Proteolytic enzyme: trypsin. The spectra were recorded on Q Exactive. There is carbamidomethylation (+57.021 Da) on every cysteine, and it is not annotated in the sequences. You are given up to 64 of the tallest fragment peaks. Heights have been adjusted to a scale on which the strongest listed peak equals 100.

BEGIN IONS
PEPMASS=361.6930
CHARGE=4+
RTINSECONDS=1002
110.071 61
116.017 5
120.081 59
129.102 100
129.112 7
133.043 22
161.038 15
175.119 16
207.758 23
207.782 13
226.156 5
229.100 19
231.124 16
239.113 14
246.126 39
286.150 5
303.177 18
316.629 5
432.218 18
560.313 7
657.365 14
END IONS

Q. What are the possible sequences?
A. CIFKHTPKEQR [very strong]

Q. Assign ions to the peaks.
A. 175.119 -> y1, 303.177 -> y2, 432.218 -> y3, 560.313 -> y4, 657.365 -> y5, 286.150 -> y2-NH3, 133.043 -> a1, 246.126 -> a2, 226.156 -> internal PK, 239.113 -> internal HT, 110.071 -> immonium H, 120.081 -> immonium F, 129.112 -> immonium R

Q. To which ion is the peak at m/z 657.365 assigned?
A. The ion at m/z 657.365 is y5, corresponding to the last 5 residues (PKEQR), charge 1+.